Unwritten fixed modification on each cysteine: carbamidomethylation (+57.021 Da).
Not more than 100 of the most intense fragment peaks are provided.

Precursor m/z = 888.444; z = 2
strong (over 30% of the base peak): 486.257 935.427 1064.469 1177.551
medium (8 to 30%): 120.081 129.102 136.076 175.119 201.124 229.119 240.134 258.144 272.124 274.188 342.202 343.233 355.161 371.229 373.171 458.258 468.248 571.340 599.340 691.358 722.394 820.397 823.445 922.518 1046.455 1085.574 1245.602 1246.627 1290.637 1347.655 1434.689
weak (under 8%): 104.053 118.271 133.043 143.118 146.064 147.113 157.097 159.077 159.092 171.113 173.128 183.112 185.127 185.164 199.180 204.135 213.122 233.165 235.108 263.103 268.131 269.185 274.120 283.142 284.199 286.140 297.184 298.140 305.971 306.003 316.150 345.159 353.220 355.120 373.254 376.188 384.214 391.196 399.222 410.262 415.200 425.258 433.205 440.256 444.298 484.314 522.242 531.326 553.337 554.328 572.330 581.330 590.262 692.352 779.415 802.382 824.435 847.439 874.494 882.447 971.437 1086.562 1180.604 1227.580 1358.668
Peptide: LDLSGLIEDECSAVVR (prob. 0.99)
Molecular formula: C74H126N20O28S
Explained intensity: 59%
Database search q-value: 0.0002
Protein: Homoserine dehydrogenase (hom1, Q18B25)
Taxon: Clostridioides difficile
Order not shown by the fragments: L1-D2
Fragment ions: 1064.47 (y9+) | 1177.55 (y10+) | 935.43 (y8+) | 486.26 (b5+) | 229.12 (b2+) | 820.40 (y7+) | 1347.66 (y12+) | 201.12 (a2+) | 175.12 (y1+) | 258.14 (internal LSG) | 468.25 (b5-H2O+) | 599.34 (b6+) | 1434.69 (y13+) | 691.36 (y6+) | 342.20 (b3+) | 1290.64 (y11+) | 1046.46 (y9-H2O+) | 458.26 (a5+) | 371.23 (internal LSGL) | 373.17 (internal DLSG) | 274.19 (y2+) | 240.13 (internal LSG-H2O) | 373.25 (y3+) | 581.33 (b6-H2O+) | 802.38 (y7-H2O+) | 143.12 (internal GL-CO) | 316.15 (internal DLS) | 531.33 (y5+) | 159.08 (internal SA) | 444.30 (y4+) | 298.14 (internal DLS-H2O) | 133.04 (imm. C(cam)) | 171.11 (internal GL) | 284.20 (internal GLI)

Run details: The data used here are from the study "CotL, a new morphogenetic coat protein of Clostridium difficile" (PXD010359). Species of origin: Clostridioides difficile 630. Experimental condition: strain: 630; material: spores; extract: total spore proteins, urea 8 M. Enzymatic digestion was performed using trypsin. Mass spectrometer Q Exactive HF, fragmentation HCD.